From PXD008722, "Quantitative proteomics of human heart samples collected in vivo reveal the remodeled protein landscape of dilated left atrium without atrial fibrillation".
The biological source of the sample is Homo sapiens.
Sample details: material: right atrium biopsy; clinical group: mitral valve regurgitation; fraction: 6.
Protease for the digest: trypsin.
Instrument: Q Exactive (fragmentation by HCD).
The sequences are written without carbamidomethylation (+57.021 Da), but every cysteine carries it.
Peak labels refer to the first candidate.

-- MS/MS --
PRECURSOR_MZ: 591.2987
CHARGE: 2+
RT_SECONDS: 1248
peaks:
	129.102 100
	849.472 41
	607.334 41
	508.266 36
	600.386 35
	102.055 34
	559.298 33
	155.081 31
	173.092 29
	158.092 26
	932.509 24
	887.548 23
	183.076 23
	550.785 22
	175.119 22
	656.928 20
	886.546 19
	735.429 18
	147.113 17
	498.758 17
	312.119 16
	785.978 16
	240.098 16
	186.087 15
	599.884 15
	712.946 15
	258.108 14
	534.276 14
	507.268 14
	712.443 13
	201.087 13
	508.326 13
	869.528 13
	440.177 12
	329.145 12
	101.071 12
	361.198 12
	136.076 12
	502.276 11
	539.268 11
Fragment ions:
mz,ion
175.119,y1 +R
361.198,y2 +W
508.266,y3 +F
607.334,y4 +V
735.429,y5 +K
849.472,y6 +N
498.758,y7++ +M[Oxidation]
534.276,y8++ +A
186.087,b2 +NA
932.509,y7-CH4SO
502.276,y8-CH4SO++
158.092,a2
559.298,prec-CH4SO++
Interpretation: NAM[Oxidation]NKVFWR, 0.99
Modified residues: oxidation on M3
Formula: C53H80N16O13S
Calculated mass: 1180.5811 Da
Error: +1.4 ppm
Intensity explained: 35%
Cleavages seen: 8 of 8
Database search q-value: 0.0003
Protein: Delta(3,5)-Delta(2,4)-dienoyl-CoA isomerase, mitochondrial (ECH1, Q13011)
Observed mass: 1180.583 Da